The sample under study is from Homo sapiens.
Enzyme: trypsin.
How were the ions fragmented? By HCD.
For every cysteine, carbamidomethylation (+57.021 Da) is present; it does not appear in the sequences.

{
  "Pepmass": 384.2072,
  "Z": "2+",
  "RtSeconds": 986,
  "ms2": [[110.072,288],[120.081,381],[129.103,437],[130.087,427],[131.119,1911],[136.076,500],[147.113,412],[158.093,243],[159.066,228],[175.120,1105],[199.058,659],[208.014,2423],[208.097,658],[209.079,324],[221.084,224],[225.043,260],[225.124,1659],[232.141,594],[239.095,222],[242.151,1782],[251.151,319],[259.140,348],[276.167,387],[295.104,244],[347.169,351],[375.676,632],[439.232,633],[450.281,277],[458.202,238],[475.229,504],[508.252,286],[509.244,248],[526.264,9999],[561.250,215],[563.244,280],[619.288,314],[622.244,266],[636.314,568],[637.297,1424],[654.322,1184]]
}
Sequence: LQSYTR (firm, 99%)
Mods: none
From protein: Splicing factor 3B subunit 2 (SF3B2, Q13435)
Residues: 54-59
Species: Homo sapiens
Measured neutral mass: 766.400 Da
Order not shown by the fragments: none
Peak assignments:
- imm Y, 136.08
- y1-NH3, 158.09
- y1, 175.12
- b2-NH3, 225.12
- b2, 242.15
- y2-NH3, 259.14
- y2, 276.17
- y3, 439.23
- y4-H2O, 508.25
- y4, 526.26
- y5-H2O, 636.31
- y5-NH3, 637.30
- y5, 654.32